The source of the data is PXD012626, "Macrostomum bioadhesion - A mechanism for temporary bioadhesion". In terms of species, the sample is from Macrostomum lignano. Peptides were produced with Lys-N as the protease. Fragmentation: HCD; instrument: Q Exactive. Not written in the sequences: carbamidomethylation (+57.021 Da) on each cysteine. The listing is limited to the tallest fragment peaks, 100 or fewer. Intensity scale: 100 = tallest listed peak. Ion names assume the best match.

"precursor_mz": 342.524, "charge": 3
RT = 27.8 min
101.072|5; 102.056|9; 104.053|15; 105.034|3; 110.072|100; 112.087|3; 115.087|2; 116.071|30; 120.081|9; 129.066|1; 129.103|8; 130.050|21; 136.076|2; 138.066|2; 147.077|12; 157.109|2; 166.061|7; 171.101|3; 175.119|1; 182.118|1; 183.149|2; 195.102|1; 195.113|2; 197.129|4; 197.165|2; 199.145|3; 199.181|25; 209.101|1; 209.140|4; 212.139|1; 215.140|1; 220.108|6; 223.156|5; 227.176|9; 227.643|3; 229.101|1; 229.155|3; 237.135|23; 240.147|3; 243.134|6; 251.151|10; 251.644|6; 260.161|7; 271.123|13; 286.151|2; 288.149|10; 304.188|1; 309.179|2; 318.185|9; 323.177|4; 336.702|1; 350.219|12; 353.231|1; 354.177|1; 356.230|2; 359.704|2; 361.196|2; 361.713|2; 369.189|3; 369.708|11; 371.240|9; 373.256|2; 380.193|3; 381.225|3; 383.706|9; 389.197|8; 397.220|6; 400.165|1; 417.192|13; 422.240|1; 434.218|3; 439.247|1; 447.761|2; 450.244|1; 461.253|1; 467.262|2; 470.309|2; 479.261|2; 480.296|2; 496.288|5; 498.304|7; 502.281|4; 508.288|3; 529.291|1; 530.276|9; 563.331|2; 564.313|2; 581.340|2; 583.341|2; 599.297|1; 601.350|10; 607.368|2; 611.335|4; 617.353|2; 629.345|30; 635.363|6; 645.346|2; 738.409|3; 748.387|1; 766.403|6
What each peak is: y(1) (147.077), y(2) (260.161), y(3) (397.220), y(4) (496.288), y(6) (738.409), y(6)^2 (369.708), y(7)^2 (447.761), b(2) (288.149), b(3) (417.192), b(3)^2 (209.101), b(4) (530.276), b(5) (629.345), b(6) (766.403), b(6)^2 (383.706), y(1)-H2O (129.066), y(1)-NH3 (130.050), y(2)-NH3 (243.134), y(3)-NH3 (380.193), y(4)-NH3 (479.261), y(6)-NH3^2 (361.196), y(7)-NH3^2 (439.247), b(2)-NH3 (271.123), b(3)-NH3 (400.165), b(5)-H2O (611.335), b(6)-H2O (748.387), a(3) (389.197), a(4) (502.281), a(5) (601.350), int VH-CO (209.140), int HI-CO (223.156), int VH (237.135), int HI (251.151), int RE (286.151), int IVH (350.219), int REIV (498.304), imm(Q) (101.072), imm(E) (102.056), imm(M) (104.053), imm(H) (110.072), imm(R-NH3) (112.087)
ID: MREIVHIQ
P(correct): 50%
Other candidates: MREIVHLQ 50%
I/L variants: identical fragment masses.